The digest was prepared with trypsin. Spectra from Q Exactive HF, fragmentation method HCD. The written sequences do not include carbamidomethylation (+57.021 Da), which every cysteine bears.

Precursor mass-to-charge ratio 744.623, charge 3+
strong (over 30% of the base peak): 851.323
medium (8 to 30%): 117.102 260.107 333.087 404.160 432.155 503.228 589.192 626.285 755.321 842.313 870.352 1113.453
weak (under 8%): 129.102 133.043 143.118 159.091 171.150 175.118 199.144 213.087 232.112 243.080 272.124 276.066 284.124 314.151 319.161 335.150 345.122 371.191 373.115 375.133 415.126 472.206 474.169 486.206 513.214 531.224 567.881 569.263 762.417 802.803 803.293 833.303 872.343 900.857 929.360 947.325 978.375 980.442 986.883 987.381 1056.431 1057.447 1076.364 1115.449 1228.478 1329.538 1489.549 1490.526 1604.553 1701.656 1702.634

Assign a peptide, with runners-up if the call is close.
VCDGVPDCTDGWDEGPHCR [99%]

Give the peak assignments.
y1: 175.118
y2: 335.150
y3: 472.206
y4: 569.263
y5: 626.285
y6: 755.321
y7: 870.352
y8: 1056.431
y9: 1113.453
y10: 1228.478
y11: 1329.538
y12: 1489.549
y13^2: 802.803
y14: 1701.656
y14^2: 851.323
y15^2: 900.857
y16^2: 929.360
y17^2: 986.883
b2: 260.107
b3: 375.133
b4: 432.155
b5: 531.224
y14-H2O^2: 842.313
y17-NH3^2: 978.375
b5-H2O: 513.214
a2: 232.112
a4: 404.160
a5: 503.228
int(PD): 213.087
int(DGV): 272.124
int(CD): 276.066
int(EGP): 284.124
int(CDG): 333.087
int(PDC): 373.115
int(PDCT): 474.169
int(PDCTD): 589.192
imm(C(cam)): 133.043
imm(W): 159.091
y17^2 isotope: 987.381

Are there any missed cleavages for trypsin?
It has none.

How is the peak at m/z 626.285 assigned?
m/z 626.285 is due to y5, that is, the last 5 residues (GPHCR), charge 1+.

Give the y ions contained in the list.
y1, y2, y3, y4, y5, y6, y7, y8, y9, y10, y11, y12, y13, y14, y15, y16 and y17.